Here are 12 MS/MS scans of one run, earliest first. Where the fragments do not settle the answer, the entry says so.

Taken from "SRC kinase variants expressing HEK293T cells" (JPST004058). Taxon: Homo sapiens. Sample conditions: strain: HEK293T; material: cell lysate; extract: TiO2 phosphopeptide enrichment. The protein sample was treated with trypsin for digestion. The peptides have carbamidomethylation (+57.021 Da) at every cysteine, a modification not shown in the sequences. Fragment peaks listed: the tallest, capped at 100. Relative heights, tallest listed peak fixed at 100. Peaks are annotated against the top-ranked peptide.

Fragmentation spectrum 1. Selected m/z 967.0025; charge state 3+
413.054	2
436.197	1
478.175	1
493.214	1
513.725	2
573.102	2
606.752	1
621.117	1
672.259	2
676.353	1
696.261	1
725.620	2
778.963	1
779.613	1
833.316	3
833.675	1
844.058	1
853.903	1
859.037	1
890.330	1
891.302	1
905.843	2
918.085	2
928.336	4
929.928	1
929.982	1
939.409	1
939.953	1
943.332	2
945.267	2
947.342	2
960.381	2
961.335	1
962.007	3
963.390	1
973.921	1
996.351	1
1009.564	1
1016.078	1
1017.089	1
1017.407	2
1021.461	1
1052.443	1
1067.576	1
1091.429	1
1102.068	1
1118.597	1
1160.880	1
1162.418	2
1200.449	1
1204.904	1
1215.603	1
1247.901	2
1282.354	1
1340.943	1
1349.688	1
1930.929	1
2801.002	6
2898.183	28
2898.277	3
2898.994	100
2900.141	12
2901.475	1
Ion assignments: 513.725 is y8^2+; 606.752 is y10^2+ +EG; 1160.880 is y18^2+; 1247.901 is y20^2+ +SS; 1340.943 is y22^2+ +GE; 1282.354 is b11-H2O; 2898.994 is prec
Best hit: AFGESST(+79.97)ES(+79.97)DEEEEEGCGHTHCVR (prob. 0.30); or AFGES(+79.97)STES(+79.97)DEEEEEGCGHTHCVR (prob. 0.05); or AFGES(+79.97)S(+79.97)TESDEEEEEGCGHTHCVR (prob. 0.05); or AFGESS(+79.97)TES(+79.97)DEEEEEGCGHTHCVR (prob. 0.05)

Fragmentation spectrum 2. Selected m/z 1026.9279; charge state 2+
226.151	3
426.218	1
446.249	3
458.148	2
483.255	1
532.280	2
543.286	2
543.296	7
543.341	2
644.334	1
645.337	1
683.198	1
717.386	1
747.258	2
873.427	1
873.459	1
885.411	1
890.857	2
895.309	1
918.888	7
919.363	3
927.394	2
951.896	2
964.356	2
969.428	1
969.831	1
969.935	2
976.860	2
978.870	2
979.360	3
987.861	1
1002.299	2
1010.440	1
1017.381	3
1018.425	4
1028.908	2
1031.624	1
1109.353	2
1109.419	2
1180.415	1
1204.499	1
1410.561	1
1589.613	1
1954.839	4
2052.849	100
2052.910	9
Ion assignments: 543.286 is y5; 644.334 is y6 +T; 918.888 is y20^2+; 1180.415 is b13; 1589.613 is b18-H2O; 2052.849 is prec
Best hit: ESPGVGGGS(+79.97)GDEASAATPPSSR (prob. 0.55)

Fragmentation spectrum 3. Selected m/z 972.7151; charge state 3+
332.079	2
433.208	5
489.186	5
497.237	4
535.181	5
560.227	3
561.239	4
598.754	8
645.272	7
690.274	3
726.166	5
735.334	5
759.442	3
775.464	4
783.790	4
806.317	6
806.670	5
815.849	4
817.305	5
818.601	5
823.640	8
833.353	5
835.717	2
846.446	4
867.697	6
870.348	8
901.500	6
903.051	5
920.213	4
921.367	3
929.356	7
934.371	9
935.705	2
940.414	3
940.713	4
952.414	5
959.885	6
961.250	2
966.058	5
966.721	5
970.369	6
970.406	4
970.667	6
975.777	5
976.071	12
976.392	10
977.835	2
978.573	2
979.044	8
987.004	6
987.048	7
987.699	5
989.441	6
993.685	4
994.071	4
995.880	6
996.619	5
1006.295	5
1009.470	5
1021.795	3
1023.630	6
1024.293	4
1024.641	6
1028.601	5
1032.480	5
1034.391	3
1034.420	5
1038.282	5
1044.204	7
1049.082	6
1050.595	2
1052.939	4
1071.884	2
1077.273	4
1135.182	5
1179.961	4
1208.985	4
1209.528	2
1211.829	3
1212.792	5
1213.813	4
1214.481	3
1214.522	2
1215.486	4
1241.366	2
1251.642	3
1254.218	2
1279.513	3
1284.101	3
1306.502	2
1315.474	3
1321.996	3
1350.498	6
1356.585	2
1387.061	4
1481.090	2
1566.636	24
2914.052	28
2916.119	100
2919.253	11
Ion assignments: 846.446 is y8; 1566.636 is y14; 833.353 is y15^2+ +V; 1214.481 is y22^2+; 489.186 is b5; 560.227 is b6 +A; 1350.498 is b13; 966.721 is prec-H2O^3+; 2916.119 is prec
Best hit: GSSEQAESDNMDVPPEDDS(+79.97)KEGAGEQK (prob. 0.60)

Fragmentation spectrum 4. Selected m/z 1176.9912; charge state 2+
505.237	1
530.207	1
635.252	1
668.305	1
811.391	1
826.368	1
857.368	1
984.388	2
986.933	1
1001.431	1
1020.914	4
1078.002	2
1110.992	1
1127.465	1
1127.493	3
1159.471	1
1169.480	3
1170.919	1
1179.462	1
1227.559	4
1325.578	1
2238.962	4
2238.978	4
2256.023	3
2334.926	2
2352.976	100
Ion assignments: 505.237 is y4; 668.305 is y5 +Y; 826.368 is y7 +AS; 1227.559 is y11; 635.252 is b6; 530.207 is b5-H2O; 2352.976 is prec
Best hit: CGTQTSS(+79.97)PQVLNSSASYSENR (prob. 0.80)

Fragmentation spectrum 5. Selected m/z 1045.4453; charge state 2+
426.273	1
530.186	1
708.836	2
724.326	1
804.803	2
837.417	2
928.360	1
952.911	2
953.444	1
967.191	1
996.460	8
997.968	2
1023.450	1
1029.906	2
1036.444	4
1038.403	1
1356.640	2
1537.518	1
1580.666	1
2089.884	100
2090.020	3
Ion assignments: 1356.640 is y13; 1580.666 is y15 +GS(+79.97); 426.273 is y4-H3PO4; 996.460 is prec-H3PO4^2+; 1036.444 is prec-H2O^2+; 2089.884 is prec
Best hit: STPSHGS(+79.97)VSSLNSTGSLS(+79.97)PK (prob. 0.20); or ST(+79.97)PSHGSVSSLNSTGSLS(+79.97)PK (prob. 0.10); or S(+79.97)TPSHGSVSSLNSTGSLS(+79.97)PK (prob. 0.05)

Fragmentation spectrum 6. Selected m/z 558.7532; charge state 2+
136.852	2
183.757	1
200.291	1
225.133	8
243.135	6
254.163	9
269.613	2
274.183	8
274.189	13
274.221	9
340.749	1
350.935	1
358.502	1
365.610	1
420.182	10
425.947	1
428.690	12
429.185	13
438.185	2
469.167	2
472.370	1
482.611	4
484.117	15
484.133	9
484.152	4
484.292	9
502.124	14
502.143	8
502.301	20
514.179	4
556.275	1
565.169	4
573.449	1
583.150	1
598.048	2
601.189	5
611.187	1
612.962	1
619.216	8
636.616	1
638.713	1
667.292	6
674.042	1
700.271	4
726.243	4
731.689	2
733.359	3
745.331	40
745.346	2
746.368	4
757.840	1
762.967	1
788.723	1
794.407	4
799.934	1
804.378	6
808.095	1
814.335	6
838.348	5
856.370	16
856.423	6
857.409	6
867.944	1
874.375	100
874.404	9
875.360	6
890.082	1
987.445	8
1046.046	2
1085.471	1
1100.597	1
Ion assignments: 274.189 is y2 +VR; 502.301 is y4 +EV; 745.331 is y5 +Y(+79.97); 874.375 is y6 +E; 243.135 is b2 +EI; 484.292 is y4-H2O; 856.370 is y6-H2O; 428.690 is y6-H2O^2+; 726.243 is b5-H2O; 484.117 is EY(+79.97)E-H2O internal; 502.124 is EY(+79.97)E internal
Best hit: EIEY(+79.97)EVVR (prob. 0.99)
PTMs: phosphorylation on Y4
Formula: C46H74N11O19P
Intensity explained: 53%
Bonds covered: 4 of 7
Order not shown by the fragments: E1-I2, E5-V6, V7-R8

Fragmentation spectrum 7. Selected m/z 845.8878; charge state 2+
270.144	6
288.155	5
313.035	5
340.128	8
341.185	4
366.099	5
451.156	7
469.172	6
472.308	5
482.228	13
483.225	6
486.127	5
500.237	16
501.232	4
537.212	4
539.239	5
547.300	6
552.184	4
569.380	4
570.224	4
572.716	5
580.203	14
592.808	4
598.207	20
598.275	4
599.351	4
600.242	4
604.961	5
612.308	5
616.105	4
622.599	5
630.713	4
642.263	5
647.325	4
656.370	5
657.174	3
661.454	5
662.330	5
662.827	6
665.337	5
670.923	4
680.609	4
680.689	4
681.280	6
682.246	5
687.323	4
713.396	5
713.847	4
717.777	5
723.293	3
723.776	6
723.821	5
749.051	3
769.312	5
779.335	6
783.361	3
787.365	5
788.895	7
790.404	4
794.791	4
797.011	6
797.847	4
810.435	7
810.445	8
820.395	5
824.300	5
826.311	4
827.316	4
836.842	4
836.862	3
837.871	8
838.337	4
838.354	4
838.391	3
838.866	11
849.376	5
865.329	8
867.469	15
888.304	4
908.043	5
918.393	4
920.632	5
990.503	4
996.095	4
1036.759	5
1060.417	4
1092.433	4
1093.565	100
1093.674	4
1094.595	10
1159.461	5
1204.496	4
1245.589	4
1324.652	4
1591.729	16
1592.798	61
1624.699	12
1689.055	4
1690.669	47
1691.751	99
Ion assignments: 599.351 is y5; 656.370 is y6 +G; 713.396 is y7 +G; 810.445 is y8 +P; 867.469 is y9 +G; 1093.565 is y11 +PE; 662.330 is y13^2+ +TE; 469.172 is b4; 598.207 is b5 +E; 824.300 is b7 +PE; 1092.433 is b11; 270.144 is b3-H3PO4; 451.156 is b4-H2O; 500.237 is b5-H3PO4; 580.203 is b5-H2O; 783.361 is b8-H3PO4; 340.128 is a3; 662.827 is y13^2+ 13C
Best hit: S(+79.97)SITEPEGPGGPNIQK (prob. 0.50); or SS(+79.97)ITEPEGPGGPNIQK (prob. 0.40); or SSIT(+79.97)EPEGPGGPNIQK (prob. 0.10)

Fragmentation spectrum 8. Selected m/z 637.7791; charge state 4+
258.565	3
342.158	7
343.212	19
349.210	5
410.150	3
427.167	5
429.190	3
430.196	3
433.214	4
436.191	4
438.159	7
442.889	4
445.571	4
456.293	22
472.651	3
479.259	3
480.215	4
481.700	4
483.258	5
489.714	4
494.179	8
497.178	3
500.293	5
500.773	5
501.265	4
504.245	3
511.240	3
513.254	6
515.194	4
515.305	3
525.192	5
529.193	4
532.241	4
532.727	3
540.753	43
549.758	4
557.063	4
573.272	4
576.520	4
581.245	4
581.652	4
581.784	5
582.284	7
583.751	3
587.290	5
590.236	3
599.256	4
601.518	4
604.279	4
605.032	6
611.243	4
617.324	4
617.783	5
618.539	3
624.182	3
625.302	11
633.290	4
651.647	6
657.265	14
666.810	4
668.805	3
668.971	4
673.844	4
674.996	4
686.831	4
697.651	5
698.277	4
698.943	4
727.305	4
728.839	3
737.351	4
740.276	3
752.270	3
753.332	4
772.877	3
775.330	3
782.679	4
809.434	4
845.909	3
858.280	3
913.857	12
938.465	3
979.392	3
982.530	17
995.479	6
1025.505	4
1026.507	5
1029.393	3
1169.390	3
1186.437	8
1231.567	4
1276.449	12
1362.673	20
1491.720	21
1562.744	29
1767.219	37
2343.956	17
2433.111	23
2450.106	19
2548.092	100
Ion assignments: 343.212 is y3 +PAR; 456.293 is y4 +L; 809.434 is y7 +SEH; 938.465 is y8 +E; 1025.505 is y9 +S; 513.254 is y9^2+; 581.784 is y10^2+ +H; 625.302 is y11^2+ +S; 1362.673 is y12 +I; 1491.720 is y13 +E; 1562.744 is y14 +A; 845.909 is y15^2+ +Q; 651.647 is y17^3+ +FD; 2343.956 is y20 +HSS(+79.97); 342.158 is b3 +FGH; 429.190 is b4 +S; 858.280 is b7 +S(+79.97)FD; 529.193 is b9^2+ +QA; 1186.437 is b10 +E; 913.857 is b16^2+; 698.277 is b18^3+ +EH; 504.245 is y9-H2O^2+; 573.272 is y10-NH3^2+; 1231.567 is y11-H2O; 737.351 is y13-H2O^2+; 772.877 is y14-H2O^2+; 1169.390 is b10-NH3; 2548.092 is prec; 582.284 is y10^2+ 13C
Best hit: FGHSS(+79.97)FDQAEISHSESEHLPAR (prob. 0.90); or FGHS(+79.97)SFDQAEISHSESEHLPAR (prob. 0.10)
PTMs: phosphorylation on S5
Formula: C106H155N32O40P
Intensity explained: 45%
Bonds covered: 16 of 21
Order not shown by the fragments: F1-G2, F6-D7, E17-H18, P20-R22

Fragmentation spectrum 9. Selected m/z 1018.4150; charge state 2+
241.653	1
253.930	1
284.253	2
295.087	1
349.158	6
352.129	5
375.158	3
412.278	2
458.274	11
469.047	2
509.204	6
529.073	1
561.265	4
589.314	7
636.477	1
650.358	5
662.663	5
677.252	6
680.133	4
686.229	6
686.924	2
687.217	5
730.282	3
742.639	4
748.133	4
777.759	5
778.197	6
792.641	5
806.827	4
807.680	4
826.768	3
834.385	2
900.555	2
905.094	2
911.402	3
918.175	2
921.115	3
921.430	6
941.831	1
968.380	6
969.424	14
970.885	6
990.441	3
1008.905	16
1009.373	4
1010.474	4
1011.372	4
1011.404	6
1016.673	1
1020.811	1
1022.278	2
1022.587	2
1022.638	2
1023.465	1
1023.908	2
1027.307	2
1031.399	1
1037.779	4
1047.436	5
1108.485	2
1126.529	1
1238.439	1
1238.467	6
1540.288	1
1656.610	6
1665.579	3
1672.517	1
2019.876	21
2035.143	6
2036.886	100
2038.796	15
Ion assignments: 458.274 is y4; 589.314 is y5 +M; 1665.579 is b14; 969.424 is prec-H3PO4^2+
Best hit: RLAAQES(+79.97)S(+79.97)EAEDMSVPR (prob. 0.60)

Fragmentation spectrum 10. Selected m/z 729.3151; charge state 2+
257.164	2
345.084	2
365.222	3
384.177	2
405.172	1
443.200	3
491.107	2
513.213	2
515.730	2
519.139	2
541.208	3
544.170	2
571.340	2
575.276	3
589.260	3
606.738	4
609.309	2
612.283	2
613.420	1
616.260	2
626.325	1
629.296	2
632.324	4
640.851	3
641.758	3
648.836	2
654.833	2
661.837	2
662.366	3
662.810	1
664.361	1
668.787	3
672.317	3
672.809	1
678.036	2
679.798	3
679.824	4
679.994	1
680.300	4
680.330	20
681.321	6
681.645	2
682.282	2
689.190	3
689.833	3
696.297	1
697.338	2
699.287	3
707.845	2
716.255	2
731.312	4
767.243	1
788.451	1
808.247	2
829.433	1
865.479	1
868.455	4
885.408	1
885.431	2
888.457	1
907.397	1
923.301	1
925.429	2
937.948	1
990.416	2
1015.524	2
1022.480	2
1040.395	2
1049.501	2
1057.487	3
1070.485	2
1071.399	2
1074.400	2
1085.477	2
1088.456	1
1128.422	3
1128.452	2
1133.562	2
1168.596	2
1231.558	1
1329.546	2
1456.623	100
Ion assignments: 664.361 is y5; 907.397 is y6 +Y(+79.97); 1074.400 is y7 +S(+79.97); 923.301 is b6; 696.297 is b5-H3PO4; 1085.477 is b8-H3PO4; 680.330 is prec-H3PO4^2+
Best hit: RVQS(+79.97)Y(+79.97)EFLQK (prob. 0.90)
PTMs: phosphorylation on S4 and phosphorylation on Y5
Formula: C59H94N16O23P2
Intensity explained: 10%
Bonds covered: 4 of 9
Order not shown by the fragments: R1-Q3, F7-K10

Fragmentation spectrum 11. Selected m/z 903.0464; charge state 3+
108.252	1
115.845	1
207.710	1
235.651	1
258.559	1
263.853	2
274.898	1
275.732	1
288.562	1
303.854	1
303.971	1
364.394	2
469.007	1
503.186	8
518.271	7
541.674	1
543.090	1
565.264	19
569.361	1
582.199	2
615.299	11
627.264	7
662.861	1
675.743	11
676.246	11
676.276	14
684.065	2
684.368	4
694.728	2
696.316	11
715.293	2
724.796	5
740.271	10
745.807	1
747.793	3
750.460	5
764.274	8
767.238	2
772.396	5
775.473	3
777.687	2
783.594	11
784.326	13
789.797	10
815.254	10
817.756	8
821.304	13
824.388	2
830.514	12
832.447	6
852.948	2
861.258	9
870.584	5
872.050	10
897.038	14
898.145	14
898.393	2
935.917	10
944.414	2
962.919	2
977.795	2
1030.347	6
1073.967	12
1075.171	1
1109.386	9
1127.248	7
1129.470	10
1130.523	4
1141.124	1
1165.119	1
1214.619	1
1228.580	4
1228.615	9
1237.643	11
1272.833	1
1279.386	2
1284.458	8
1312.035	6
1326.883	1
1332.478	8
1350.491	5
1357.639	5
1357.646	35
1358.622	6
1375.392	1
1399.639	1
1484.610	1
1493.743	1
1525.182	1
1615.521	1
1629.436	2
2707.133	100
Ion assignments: 821.304 is y6; 1350.491 is y11; 675.743 is y11^2+; 740.271 is y12^2+ +E; 789.797 is y13^2+ +V; 565.264 is b10^2+; 1228.580 is b11 +V; 1357.639 is b12 +E; 1332.478 is y11-H2O; 897.038 is prec-H2O^3+; 676.246 is y11^2+ 13C
Best hit: HTHLDDPIAEVEPTDSEPY(+79.97)SCSK (prob. 0.50); or HTHLDDPIAEVEPTDSEPYSCS(+79.97)K (prob. 0.05)

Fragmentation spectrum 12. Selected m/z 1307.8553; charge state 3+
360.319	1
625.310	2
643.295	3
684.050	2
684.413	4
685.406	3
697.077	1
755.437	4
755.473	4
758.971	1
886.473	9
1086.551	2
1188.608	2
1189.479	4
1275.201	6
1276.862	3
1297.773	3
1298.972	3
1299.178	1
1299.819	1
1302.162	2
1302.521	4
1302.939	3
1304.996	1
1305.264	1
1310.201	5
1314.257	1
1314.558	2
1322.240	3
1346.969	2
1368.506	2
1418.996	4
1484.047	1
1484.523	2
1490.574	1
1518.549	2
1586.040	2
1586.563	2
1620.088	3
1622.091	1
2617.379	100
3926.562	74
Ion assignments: 684.413 is y6; 755.437 is y7 +A; 886.473 is y8 +M; 1086.551 is y10 +EA; 643.295 is b6; 1518.549 is b27^2+; 1189.479 is b10-H2O; 1275.201 is prec-H3PO4^3+; 1302.162 is prec-NH3^3+
Best hit: IDEPSTPY(+79.97)HSMMGDDEDACSDTEATEAMAPDILAR (prob. 0.15); or IDEPSTPYHSMMGDDEDACSDTEAT(+79.97)EAMAPDILAR (prob. 0.10); or IDEPSTPYHSMMGDDEDACS(+79.97)DTEATEAMAPDILAR (prob. 0.10); or IDEPSTPYHSMMGDDEDACSDT(+79.97)EATEAMAPDILAR (prob. 0.10)